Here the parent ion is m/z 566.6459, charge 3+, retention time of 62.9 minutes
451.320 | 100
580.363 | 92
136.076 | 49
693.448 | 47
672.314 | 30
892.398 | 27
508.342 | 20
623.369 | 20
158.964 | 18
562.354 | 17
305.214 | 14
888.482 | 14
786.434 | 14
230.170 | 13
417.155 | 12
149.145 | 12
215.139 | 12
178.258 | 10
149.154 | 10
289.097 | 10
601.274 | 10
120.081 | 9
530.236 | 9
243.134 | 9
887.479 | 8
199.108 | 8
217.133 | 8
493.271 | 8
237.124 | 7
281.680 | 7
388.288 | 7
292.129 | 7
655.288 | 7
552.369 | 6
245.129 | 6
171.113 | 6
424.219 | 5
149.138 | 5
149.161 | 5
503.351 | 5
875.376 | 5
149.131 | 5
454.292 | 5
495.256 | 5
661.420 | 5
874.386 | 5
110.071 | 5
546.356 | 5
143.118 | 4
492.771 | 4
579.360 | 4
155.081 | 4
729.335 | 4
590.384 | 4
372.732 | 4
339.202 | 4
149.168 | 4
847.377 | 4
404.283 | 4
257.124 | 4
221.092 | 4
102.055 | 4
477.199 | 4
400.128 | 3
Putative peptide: C[Carbamidomethyl]QQLAAYGILEK[TMTpro] - very strong, 99%
Elemental formula: C69[13C]7H125N17[15N]2O22S
Calculated mass: 1696.9143 Da
Mass error: +0.9 ppm
Explained intensity: 63%
Cleavages seen: 9 of 11
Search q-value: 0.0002
Species: Mus musculus
Observed mass: 1696.916 Da
Peak annotations:
451.320: y1
580.363: y2
693.448: y3
289.097: b2
417.155: b3
530.236: b4
601.274: b5
672.314: b6
892.398: b8
562.354: y2-H2O
281.680: y2-H2O++
400.128: b3-NH3
655.288: b6-NH3
874.386: b8-H2O
875.376: b8-NH3
143.118: internal-GI-CO
171.113: internal-GI
215.139: internal-LE-CO
221.092: internal-YG
243.134: internal-LE
257.124: internal-QQ
292.129: internal-AYG
102.055: immonium E
136.076: immonium Y
305.214: intact tag

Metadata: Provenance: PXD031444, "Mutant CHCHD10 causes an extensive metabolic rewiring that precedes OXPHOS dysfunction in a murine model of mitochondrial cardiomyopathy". The sample is from Mus musculus. The study asks how mutant CHCHD10 drives metabolic rewiring and the mitochondrial integrated stress response in the heart before bioenergetic failure. Heart tissue from CHCHD10 knock-in mutant mice and wild-type controls was profiled by proteomics. Proteins were proteolysed with trypsin. Instrument: Orbitrap Fusion Lumos (fragmentation by HCD).